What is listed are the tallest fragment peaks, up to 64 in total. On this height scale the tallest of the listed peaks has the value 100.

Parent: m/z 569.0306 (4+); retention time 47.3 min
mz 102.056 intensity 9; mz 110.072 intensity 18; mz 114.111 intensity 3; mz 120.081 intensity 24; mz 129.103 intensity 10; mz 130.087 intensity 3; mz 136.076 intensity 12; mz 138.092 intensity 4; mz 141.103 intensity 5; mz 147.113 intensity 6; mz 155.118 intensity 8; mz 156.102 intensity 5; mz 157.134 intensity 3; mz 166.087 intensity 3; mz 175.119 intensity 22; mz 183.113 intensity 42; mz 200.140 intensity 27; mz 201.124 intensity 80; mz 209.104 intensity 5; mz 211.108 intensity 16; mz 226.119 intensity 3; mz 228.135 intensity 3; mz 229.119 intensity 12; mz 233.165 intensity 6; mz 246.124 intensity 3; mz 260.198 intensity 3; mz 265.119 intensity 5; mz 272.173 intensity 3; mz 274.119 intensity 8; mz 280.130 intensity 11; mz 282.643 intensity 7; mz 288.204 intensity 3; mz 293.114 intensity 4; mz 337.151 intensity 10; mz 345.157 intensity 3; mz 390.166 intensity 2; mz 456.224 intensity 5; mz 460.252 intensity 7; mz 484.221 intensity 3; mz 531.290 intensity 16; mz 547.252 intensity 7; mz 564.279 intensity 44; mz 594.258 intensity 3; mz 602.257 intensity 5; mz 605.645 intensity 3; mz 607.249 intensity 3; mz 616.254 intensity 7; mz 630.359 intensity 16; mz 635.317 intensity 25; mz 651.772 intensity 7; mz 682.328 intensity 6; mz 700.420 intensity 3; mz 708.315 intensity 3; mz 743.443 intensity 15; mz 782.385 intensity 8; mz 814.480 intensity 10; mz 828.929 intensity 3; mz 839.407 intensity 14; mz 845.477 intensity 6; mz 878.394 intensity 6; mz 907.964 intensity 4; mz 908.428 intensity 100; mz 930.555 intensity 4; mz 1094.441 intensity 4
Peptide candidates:
#1 NIDDGTSDRPYSHALVAGIDR at M+1 (good)
Elemental formula: C95H150N30O35
Cleavages seen: 9 of 20
Species: Homo sapiens
Neutral mass: 2272.093 Da (M+1 peak)
Annotation:
mz 102.056 intensity 9 [none]; mz 110.072 intensity 18 [imm H]; mz 114.111 intensity 3 [none]; mz 120.081 intensity 24 [none]; mz 129.103 intensity 10 [none]; mz 130.087 intensity 3 [none]; mz 136.076 intensity 12 [imm Y]; mz 138.092 intensity 4 [none]; mz 141.103 intensity 5 [none]; mz 147.113 intensity 6 [none]; mz 155.118 intensity 8 [none]; mz 156.102 intensity 5 [none]; mz 157.134 intensity 3 [none]; mz 166.087 intensity 3 [none]; mz 175.119 intensity 22 [y1]; mz 183.113 intensity 42 [none]; mz 200.140 intensity 27 [a2]; mz 201.124 intensity 80 [none]; mz 209.104 intensity 5 [none]; mz 211.108 intensity 16 [b2-NH3]; mz 226.119 intensity 3 [none]; mz 228.135 intensity 3 [b2]; mz 229.119 intensity 12 [none]; mz 233.165 intensity 6 [none]; mz 246.124 intensity 3 [none]; mz 260.198 intensity 3 [none]; mz 265.119 intensity 5 [none]; mz 272.173 intensity 3 [none]; mz 274.119 intensity 8 [none]; mz 280.130 intensity 11 [none]; mz 282.643 intensity 7 [none]; mz 288.204 intensity 3 [none]; mz 293.114 intensity 4 [none]; mz 337.151 intensity 10 [none]; mz 345.157 intensity 3 [none]; mz 390.166 intensity 2 [none]; mz 456.224 intensity 5 [internal SDRP]; mz 460.252 intensity 7 [y4]; mz 484.221 intensity 3 [none]; mz 531.290 intensity 16 [y5]; mz 547.252 intensity 7 [none]; mz 564.279 intensity 44 [prec-H2O++++]; mz 594.258 intensity 3 [none]; mz 602.257 intensity 5 [none]; mz 605.645 intensity 3 [y17+++]; mz 607.249 intensity 3 [none]; mz 616.254 intensity 7 [b6]; mz 630.359 intensity 16 [y6]; mz 635.317 intensity 25 [none]; mz 651.772 intensity 7 [none]; mz 682.328 intensity 6 [y19+++]; mz 700.420 intensity 3 [none]; mz 708.315 intensity 3 [none]; mz 743.443 intensity 15 [y7]; mz 782.385 intensity 8 [none]; mz 814.480 intensity 10 [y8]; mz 828.929 intensity 3 [y15++]; mz 839.407 intensity 14 [none]; mz 845.477 intensity 6 [none]; mz 878.394 intensity 6 [none]; mz 907.964 intensity 4 [y17++]; mz 908.428 intensity 100 [none]; mz 930.555 intensity 4 [none]; mz 1094.441 intensity 4 [none]

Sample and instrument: Sample source (organism): Homo sapiens. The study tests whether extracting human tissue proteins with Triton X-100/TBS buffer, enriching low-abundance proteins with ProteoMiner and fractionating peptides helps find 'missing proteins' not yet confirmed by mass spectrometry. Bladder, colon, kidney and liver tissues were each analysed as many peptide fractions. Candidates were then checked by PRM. Sample conditions: material: kidney tissue; method: LC-MS/MS, Q Exactive HF. Proteins were cut into peptides with trypsin. Fragmentation type: HCD.